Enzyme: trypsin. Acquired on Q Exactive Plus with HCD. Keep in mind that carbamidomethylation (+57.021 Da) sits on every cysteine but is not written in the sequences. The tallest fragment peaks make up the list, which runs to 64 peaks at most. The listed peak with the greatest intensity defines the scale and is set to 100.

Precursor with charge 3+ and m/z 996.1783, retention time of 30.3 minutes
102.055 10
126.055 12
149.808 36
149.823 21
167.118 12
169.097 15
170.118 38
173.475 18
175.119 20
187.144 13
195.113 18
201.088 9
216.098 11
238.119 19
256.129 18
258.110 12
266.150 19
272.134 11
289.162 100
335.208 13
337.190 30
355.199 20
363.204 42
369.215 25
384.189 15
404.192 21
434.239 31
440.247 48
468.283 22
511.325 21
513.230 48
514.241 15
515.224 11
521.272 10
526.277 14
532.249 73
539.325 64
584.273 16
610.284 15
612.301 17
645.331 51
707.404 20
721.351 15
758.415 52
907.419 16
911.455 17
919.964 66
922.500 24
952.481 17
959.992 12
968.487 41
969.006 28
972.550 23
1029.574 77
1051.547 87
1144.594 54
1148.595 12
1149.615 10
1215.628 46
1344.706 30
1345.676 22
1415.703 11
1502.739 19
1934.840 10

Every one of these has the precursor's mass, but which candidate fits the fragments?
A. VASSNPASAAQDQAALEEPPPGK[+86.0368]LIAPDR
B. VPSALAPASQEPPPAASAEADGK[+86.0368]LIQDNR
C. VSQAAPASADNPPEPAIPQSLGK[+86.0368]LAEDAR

The peptide is VPSALAPASQEPPPAASAEADGK[+86.0368]LIQDNR (B). In terms of matched b and y ions, the counts are 1 for A, 21 for B and 1 for C.

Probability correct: 90%
Identified fragments: 289.162 y2 | 1051.547 b11 | 1029.574 y8 | 532.249 y4 | 919.964 y17^2+ | 539.325 b6 | 1144.594 y9 | 758.415 y6 | 645.331 y5 | 513.230 int(PASQE) | 1215.628 y10 | 363.204 int(PPPA) | 968.487 y18^2+ | 434.239 int(PPPAA) | 337.190 b4-H2O | 369.215 int(PSAL) | 922.500 b10 | 972.550 y7 | 468.283 b5 | 404.192 y3 | 511.325 a6 | 175.119 y1 | 707.404 b8 | 355.199 b4 | 238.119 int(PSA-H2O) | 266.150 b3-H2O | 1502.739 y13 | 195.113 int(PP) | 256.129 int(PSA) | 911.455 y17-NH3^2+ | 514.241 y4-H2O | 169.097 int(AP) | 384.189 int(PASQ) | 610.284 int(PASQEP) | 258.110 y4-NH3^2+ | 1148.595 b12 | 959.992 y18-NH3^2+ | 167.118 int(PP-CO) | 1415.703 y12 | 515.224 y4-NH3 | 272.134 y2-NH3 | 216.098 int(SQ) | 521.272 int(PPPAAS) | 102.055 imm E | 201.088 int(AE)